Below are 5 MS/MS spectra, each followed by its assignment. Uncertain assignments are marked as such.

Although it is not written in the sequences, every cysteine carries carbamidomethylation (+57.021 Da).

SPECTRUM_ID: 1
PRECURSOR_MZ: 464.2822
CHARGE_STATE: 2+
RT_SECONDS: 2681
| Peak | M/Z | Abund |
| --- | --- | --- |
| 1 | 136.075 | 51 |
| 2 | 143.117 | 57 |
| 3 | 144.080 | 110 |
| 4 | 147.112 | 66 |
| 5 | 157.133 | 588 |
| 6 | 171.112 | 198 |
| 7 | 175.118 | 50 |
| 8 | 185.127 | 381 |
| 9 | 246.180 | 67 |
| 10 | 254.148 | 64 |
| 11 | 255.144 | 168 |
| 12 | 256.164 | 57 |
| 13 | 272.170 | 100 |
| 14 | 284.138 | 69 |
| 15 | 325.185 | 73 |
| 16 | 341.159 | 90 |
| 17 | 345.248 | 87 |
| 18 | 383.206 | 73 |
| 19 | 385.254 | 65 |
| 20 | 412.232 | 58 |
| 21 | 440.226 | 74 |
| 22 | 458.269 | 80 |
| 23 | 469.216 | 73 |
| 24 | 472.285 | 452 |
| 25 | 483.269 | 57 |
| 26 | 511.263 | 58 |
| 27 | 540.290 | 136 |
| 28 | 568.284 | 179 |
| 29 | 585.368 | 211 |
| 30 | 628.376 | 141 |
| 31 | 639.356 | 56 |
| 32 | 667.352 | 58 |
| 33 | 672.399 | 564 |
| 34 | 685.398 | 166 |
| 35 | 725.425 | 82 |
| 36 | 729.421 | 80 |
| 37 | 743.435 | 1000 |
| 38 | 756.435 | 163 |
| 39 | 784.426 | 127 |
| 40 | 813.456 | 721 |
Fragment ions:
157.133  a2
175.118  y1
185.127  b2
255.144  y2-NH3
256.164  b3
272.170  y2
325.185  b4-H2O
385.254  y3
472.285  y4
585.368  y5
672.399  y6
725.425  y7-H2O
743.435  y7
Suggested sequence: ALASISLPR - 0.99
Calculated mass: 926.5549 Da; Bond coverage: 7 of 8; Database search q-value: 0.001; Organism: Mus musculus

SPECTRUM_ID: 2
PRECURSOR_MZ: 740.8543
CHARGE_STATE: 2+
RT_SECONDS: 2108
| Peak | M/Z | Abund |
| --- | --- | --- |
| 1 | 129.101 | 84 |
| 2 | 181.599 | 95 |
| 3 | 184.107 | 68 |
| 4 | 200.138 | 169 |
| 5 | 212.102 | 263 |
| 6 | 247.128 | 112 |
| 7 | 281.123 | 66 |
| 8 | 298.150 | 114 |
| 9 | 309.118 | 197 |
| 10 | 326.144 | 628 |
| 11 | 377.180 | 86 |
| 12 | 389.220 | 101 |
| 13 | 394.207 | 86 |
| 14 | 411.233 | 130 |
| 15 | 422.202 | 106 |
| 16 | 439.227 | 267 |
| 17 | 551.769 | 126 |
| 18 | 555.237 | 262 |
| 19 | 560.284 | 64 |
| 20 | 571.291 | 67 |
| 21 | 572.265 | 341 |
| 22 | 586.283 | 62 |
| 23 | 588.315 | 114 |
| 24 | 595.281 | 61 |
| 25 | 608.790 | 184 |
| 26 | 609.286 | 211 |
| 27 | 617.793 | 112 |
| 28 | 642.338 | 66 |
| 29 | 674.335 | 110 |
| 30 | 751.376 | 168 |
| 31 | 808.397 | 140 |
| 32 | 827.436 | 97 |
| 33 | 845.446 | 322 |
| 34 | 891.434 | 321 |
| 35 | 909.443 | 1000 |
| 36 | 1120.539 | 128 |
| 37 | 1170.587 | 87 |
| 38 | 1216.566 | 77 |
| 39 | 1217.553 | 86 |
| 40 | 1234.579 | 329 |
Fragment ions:
184.107  internal PN-CO
212.102  internal PN
247.128  y2
326.144  internal PNN
389.220  b3
439.227  internal PNNI
551.769  b10-H2O^2+
555.237  y5-NH3
571.291  b5-NH3
572.265  y5
588.315  b5
608.790  b11-H2O^2+
609.286  b11-NH3^2+
617.793  b11^2+
674.335  b12^2+
751.376  b6
808.397  b7
845.446  b8-CH4SO
891.434  b8-H2O
909.443  b8
1120.539  b10
1170.587  b11-CH4SO
1216.566  b11-H2O
1217.553  b11-NH3
1234.579  b11
Suggested sequence: KLM(+15.99)AQYGTPNNID - 0.99
Calculated mass: 1479.7028 Da; Bond coverage: 8 of 12; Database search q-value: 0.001; Organism: Mus musculus

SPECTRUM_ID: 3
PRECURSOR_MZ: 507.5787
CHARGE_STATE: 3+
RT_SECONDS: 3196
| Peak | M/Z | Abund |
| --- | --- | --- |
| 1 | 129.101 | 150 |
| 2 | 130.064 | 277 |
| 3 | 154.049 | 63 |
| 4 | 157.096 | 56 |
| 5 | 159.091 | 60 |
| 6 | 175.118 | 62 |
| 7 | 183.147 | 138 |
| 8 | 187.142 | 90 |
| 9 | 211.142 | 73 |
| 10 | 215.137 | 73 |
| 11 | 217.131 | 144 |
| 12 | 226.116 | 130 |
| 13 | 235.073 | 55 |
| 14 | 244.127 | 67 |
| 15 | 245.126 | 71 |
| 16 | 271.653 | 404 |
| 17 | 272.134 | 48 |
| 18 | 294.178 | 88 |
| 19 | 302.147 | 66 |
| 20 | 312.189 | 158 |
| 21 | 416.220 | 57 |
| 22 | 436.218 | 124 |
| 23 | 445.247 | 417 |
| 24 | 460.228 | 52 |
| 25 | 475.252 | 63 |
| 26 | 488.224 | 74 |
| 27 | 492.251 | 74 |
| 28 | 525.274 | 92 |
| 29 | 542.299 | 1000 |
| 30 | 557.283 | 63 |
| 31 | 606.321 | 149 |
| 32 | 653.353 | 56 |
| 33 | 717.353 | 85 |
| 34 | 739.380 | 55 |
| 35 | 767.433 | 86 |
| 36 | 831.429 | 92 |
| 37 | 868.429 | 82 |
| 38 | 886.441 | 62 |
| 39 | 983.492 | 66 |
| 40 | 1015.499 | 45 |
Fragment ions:
129.101  a2
157.096  b2
159.091  imm W
175.118  y1
217.131  internal PF-CO
226.116  b3-H2O
235.073  internal SM(+15.99)
244.127  b3
245.126  internal PF
271.653  y5^2+
272.134  y2-NH3
302.147  internal PFG
445.247  y4
488.224  internal PFGW
525.274  y5-NH3
542.299  y5
868.429  y8-H2O
886.441  y8
1015.499  y9-H2O
Suggested sequence: GVSM(+15.99)PFGWTPGVNR - 0.80 or GVSMP(+15.99)FGWTPGVNR - 0.10
Organism: Mus musculus

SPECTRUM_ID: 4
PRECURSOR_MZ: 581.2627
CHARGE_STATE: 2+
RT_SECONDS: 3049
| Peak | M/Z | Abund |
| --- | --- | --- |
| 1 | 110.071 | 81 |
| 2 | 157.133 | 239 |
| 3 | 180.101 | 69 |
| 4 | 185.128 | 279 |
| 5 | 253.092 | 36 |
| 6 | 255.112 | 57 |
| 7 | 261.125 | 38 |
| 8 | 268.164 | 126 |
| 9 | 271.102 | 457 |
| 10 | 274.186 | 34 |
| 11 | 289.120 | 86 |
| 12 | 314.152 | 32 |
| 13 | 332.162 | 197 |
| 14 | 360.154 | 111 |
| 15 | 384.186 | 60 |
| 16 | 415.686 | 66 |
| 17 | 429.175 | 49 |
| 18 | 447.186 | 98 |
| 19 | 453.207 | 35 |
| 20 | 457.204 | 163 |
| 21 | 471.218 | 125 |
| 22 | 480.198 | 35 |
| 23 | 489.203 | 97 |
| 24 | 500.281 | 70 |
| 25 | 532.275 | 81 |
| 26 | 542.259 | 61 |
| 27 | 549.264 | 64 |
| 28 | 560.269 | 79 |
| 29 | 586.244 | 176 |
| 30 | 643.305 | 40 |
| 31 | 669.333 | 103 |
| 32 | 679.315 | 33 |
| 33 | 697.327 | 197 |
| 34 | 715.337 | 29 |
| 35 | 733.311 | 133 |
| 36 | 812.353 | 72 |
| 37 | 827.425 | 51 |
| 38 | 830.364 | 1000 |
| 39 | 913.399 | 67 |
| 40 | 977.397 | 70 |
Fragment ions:
110.071  imm H
157.133  a2
185.128  b2
253.092  y2-H2O
261.125  internal LM(+15.99)
268.164  b3-CH4SO
271.102  y2
314.152  b3-H2O
332.162  b3
360.154  internal PFD
384.186  y3
415.686  y7^2+
447.186  internal PFDS
453.207  y4-H2O
457.204  y8-CH4SO^2+
471.218  y4
480.198  y8-H2O^2+
489.203  y8^2+
549.264  p-CH4SO^2+
560.269  internal PFDSL
586.244  y5
697.327  internal PFDSLH
733.311  y6
812.353  y7-H2O
827.425  b8-CH4SO
830.364  y7
913.399  y8-CH4SO
977.397  y8
Suggested sequence: ALM(+15.99)PFDSLHD - 0.99
Calculated mass: 1160.5172 Da; Bond coverage: 7 of 9; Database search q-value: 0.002; Organism: Mus musculus

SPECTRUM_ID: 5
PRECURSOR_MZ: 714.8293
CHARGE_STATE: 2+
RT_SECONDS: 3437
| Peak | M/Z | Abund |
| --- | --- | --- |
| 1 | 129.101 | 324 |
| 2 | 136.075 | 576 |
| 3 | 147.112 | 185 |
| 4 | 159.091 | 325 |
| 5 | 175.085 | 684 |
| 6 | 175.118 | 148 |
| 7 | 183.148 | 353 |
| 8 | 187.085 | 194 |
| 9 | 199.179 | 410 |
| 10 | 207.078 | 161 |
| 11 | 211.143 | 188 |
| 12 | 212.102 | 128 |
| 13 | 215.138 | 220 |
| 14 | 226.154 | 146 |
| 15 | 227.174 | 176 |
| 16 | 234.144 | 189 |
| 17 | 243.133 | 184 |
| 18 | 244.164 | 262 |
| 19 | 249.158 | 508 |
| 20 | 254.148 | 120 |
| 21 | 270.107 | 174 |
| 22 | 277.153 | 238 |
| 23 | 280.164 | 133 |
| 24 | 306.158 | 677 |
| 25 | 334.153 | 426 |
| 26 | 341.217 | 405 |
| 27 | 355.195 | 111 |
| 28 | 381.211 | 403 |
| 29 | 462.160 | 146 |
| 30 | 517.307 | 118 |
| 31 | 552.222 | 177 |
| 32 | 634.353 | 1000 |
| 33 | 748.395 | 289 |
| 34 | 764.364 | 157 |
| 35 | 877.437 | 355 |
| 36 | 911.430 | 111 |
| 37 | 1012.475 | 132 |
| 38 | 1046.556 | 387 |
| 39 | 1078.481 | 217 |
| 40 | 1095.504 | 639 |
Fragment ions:
129.101  y1-H2O
147.112  y1
159.091  imm W
212.102  internal NP
234.144  y2
254.148  internal PGV
306.158  a2
334.153  b2
381.211  y3
462.160  internal W(+31.99)EN
552.222  b3
634.353  y6
748.395  y7
877.437  y8
1078.481  y9-NH3
1095.504  y9
Suggested sequence: FWW(+31.99)ENPGVFSK - 0.90
Calculated mass: 1427.6510 Da; Bond coverage: 7 of 10; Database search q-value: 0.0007; Organism: Mus musculus

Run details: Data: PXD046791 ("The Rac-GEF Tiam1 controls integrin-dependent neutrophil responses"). Sampled organism(s): Mus musculus. GST-Rac1-G15A pull-down on glutathione beads from fMLP-treated neutrophils; short SDS-PAGE, in-gel trypsin digestion, high-pH reversed-phase fractionation into four fractions (Oasis HLB tips); nanoLC-MS/MS on Orbitrap with FAIMS-Pro. The proteins were cleaved with trypsin. Recorded with HCD fragmentation (instrument: Orbitrap Fusion Lumos).